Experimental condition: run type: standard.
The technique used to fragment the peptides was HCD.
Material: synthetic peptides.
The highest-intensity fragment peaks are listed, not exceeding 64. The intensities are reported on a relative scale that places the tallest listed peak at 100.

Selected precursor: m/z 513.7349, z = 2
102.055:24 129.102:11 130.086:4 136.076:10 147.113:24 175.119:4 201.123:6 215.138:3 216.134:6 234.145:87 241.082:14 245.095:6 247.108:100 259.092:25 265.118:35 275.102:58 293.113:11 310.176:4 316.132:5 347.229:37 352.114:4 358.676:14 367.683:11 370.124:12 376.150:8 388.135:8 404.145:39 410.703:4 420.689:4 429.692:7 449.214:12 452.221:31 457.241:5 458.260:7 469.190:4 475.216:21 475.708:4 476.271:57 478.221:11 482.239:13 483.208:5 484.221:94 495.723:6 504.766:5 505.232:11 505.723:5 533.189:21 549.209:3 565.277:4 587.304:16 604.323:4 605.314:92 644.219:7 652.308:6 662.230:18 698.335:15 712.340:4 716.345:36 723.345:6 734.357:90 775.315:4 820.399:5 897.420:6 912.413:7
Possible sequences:
- EYEEEISK	0.99
PTMs: none
Formula: C44H67N9O19
Calculated monoisotopic mass: 1025.4553 Da
Mass error: -0.1 ppm
Intensity explained: 65%
Bond coverage: 7 of 7
Neutral mass: 1025.455 Da
Order not shown by the fragments: none
Ion assignments:
mz,ion
102.055,a1
129.102,y1-H2O
130.086,y1-NH3
136.076,Y immonium
147.113,y1
201.123,IS internal
216.134,y2-H2O
234.145,y2
241.082,EE-H2O internal
259.092,EE internal
265.118,a2
275.102,b2-H2O
293.113,b2
347.229,y3
358.676,y6-H2O++
367.683,y6++
370.124,EEE-H2O internal
388.135,EEE internal
404.145,b3-H2O
449.214,y7++
458.260,y4-H2O
476.271,y4
533.189,b4-H2O
587.304,y5-H2O
605.314,y5
662.230,b5-H2O
716.345,y6-H2O
734.357,y6
775.315,b6-H2O
897.420,y7